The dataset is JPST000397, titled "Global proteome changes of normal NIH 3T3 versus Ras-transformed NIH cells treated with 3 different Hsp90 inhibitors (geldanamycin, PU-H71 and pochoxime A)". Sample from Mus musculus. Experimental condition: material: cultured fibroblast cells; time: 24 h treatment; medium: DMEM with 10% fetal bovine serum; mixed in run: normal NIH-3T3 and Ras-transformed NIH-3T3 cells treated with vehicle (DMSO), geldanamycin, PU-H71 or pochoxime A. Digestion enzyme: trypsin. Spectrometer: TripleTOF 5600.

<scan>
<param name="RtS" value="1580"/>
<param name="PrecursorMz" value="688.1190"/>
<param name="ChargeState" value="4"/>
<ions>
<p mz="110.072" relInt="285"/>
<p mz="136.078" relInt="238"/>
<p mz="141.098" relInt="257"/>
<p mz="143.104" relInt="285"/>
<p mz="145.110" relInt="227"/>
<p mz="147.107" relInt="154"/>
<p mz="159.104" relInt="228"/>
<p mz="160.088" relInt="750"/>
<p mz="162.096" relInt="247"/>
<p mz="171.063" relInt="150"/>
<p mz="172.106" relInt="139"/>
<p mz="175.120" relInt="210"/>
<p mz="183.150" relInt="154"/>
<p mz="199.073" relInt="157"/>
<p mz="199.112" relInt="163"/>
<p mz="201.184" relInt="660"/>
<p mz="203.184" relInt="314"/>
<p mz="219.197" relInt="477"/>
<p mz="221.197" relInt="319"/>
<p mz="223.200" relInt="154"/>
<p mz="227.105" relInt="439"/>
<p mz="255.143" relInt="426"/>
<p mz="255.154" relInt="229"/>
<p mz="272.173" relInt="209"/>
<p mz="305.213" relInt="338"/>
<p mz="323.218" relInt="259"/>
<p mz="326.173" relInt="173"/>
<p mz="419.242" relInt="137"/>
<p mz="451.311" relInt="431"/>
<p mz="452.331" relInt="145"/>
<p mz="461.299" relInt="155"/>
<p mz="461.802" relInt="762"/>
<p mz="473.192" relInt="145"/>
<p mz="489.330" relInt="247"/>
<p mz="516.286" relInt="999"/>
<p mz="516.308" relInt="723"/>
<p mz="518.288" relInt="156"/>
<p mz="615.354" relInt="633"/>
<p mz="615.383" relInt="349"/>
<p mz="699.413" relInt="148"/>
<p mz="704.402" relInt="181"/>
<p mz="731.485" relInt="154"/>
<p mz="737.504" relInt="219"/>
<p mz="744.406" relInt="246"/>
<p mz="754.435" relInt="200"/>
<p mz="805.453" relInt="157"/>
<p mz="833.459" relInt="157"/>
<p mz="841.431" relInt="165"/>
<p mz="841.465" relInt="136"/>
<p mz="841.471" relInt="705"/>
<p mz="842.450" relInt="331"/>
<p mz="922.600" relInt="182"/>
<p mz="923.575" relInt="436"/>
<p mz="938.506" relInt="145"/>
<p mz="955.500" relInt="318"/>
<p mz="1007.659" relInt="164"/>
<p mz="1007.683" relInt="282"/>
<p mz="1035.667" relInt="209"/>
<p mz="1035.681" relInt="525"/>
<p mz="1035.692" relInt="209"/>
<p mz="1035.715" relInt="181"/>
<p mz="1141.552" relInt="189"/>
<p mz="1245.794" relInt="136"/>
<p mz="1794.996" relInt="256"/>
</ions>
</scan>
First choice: (itraq8)-K(itraq8)ANIPIM(ox)DTGENPEVPFPR (90%)
Elemental formula: C108[13C]14H197N31[15N]2O36S
Precursor mass error: -9.5 ppm
Share of listed intensity explained: 35%
Cleavages seen: 14 of 18
Source protein: V-type proton ATPase 116 kDa subunit a 1 (Atp6v0a1, Q9Z1G4)
Residues: 74-92
Observed mass: 2748.447 Da
Annotated peaks: y_1 175.120, y_2-NH3 255.143, y_2 272.173, tag ion 305.213, int PEV 326.173, y_3 419.242, b_3^2 461.802, y_4 516.286, y_5 615.354, b_1 737.504, y_6 744.406, b_8^2 754.435, y_7 841.465, b_3 922.600, y_8 955.500, a_4 1007.683, b_4 1035.681, y_10 1141.552, b_6 1245.794, b_11 1794.996